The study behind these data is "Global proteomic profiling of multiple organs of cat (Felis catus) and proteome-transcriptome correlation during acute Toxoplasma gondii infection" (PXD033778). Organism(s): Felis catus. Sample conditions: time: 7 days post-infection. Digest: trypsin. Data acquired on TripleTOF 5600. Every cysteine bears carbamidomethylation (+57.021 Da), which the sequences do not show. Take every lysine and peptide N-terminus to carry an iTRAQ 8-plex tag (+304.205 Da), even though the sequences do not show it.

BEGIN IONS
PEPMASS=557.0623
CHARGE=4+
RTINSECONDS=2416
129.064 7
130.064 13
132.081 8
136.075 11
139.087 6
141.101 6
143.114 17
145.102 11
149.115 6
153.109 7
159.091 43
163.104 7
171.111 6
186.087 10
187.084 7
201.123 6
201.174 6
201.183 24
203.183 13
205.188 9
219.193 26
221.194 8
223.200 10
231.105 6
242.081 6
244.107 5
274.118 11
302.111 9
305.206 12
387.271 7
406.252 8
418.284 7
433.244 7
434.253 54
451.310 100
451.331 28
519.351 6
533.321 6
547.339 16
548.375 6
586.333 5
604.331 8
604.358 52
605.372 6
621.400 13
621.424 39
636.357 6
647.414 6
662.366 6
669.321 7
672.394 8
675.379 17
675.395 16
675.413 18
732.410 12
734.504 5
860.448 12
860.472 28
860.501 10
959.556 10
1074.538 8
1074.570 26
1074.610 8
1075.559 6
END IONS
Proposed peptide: ELGAGQVDWGSSLGLK
Posterior probability: 99%
Elemental formula: C85[13C]14H161N25[15N]2O30
Calculated monoisotopic mass: 2224.2313 Da
Mass error: -5.0 ppm
Share of listed intensity explained: 50%
Bonds covered: 10 of 15
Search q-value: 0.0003
Source protein: FACT complex subunit SSRP1 (TNKS1BP1, A0ABI7YJM3)
Protein positions: 1333-1348
Precursor neutral mass: 2224.220 Da
Peaks accounted for: 451.31 y1, 434.25 b1, 604.36 b3, 159.09 W immonium, 621.42 y3, 860.47 b6, 1074.57 b8, 547.34 b2, 675.40 b4, 732.41 b5, 274.12 int DW-CO, 186.09 int GQ, 302.11 int DW, 129.06 int GA, 201.12 int SL, 171.11 int LG, 734.50 y4, 244.11 int WG